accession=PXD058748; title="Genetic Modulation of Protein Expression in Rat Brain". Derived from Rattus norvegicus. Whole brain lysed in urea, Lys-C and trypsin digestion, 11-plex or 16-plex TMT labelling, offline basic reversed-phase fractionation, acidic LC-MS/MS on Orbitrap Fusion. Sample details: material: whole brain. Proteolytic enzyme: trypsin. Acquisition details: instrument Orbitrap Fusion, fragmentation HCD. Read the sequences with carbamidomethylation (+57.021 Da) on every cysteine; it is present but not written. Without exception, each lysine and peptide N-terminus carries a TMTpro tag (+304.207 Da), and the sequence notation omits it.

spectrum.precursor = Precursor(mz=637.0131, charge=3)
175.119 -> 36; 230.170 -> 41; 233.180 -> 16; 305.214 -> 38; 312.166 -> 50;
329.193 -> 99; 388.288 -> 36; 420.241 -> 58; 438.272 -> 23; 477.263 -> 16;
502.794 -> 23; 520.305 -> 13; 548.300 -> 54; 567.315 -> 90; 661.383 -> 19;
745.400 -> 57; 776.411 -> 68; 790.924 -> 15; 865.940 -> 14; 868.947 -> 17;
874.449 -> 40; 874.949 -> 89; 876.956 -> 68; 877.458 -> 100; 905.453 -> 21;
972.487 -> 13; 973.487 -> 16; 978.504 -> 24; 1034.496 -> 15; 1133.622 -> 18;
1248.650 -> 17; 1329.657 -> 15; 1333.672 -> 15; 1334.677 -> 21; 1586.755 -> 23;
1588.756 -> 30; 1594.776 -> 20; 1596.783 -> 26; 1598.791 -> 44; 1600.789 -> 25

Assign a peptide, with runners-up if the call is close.
DGALDEENKPGR
Est. probability: 99%

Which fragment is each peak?
| m/z | ion |
|---|---|
| 175.119 | y1 |
| 305.214 | cleaved tag |
| 312.166 | y3-NH3 |
| 329.193 | y3 |
| 420.241 | b1 |
| 438.272 | y5^2 |
| 477.263 | b2 |
| 502.794 | y6^2 |
| 520.305 | a3 |
| 548.300 | b3 |
| 567.315 | y7^2 |
| 661.383 | b4 |
| 745.400 | y11^2 |
| 776.411 | b5 |
| 790.924 | b9^2 |
| 877.458 | a6 |
| 905.453 | b6 |
| 1034.496 | b7 |
| 1133.622 | y7 |
| 1248.650 | y8 |

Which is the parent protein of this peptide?
Microtubule-associated protein 1A (Map1a, P34926), residues 1359 to 1370 (not unique: other genes encoding it, 2).

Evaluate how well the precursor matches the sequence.
Calc. m/z 637.0139, error -1.2 ppm.